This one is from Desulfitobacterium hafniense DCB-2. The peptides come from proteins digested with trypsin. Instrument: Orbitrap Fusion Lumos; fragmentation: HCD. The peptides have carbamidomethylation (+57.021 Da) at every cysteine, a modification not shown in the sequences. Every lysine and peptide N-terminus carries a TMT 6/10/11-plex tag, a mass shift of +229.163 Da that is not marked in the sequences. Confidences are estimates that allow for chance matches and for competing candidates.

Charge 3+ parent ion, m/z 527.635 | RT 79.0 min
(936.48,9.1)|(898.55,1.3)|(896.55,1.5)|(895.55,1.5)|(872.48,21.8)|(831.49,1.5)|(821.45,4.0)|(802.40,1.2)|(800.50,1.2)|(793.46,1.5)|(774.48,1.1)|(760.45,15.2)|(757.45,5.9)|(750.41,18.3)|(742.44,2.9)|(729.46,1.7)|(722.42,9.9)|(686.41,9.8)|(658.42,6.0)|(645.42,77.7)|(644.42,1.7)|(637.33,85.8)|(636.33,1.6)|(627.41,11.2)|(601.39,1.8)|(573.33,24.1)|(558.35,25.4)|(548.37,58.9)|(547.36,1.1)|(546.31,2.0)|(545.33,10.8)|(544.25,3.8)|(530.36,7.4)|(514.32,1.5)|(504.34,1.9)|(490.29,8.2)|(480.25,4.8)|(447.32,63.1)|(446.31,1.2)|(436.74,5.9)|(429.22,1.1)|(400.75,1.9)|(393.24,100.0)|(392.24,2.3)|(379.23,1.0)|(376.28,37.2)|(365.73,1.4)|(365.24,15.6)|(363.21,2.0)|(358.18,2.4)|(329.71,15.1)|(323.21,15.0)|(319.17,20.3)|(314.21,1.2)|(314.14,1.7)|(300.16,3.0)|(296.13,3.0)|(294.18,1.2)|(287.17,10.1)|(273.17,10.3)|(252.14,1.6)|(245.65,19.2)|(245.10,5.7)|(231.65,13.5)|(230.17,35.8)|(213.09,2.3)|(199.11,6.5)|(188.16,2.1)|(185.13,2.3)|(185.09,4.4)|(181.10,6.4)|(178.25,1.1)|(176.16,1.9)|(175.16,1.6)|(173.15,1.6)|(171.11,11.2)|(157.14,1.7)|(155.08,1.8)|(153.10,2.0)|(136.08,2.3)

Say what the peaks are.
136.08 is Y immonium, 157.14 is int LA-CO, 171.11 is int PT-CO, 181.10 is int PT-H2O, 185.09 is int DP-CO, 185.13 is int LA, 199.11 is int PT, 213.09 is int DP, 230.17 is tag ion, 245.10 is int PM(ox), 296.13 is int DPT-H2O, 300.16 is int LAD, 314.14 is int DPT, 314.21 is y4-H2O++, 323.21 is y4++, 358.18 is int PM(ox)L, 365.24 is a1, 376.28 is y1, 393.24 is b1, 429.22 is int PM(ox)LA, 447.32 is y2, 490.29 is b2, 530.36 is y3-H2O, 544.25 is int PM(ox)LAD, 546.31 is y8++, 548.37 is y3, 573.33 is b3-CH4SO, 627.41 is y4-H2O, 637.33 is b3, 645.42 is y4, 686.41 is b4-CH4SO, 722.42 is a4, 742.44 is y5-H2O, 750.41 is b4, 757.45 is b5-CH4SO, 760.45 is y5, 793.46 is a5, 821.45 is b5, 831.49 is y6, 872.48 is b6-CH4SO, 936.48 is b6

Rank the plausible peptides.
{"YPM(ox)LADPTAK": "99%"}

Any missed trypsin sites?
No site was missed.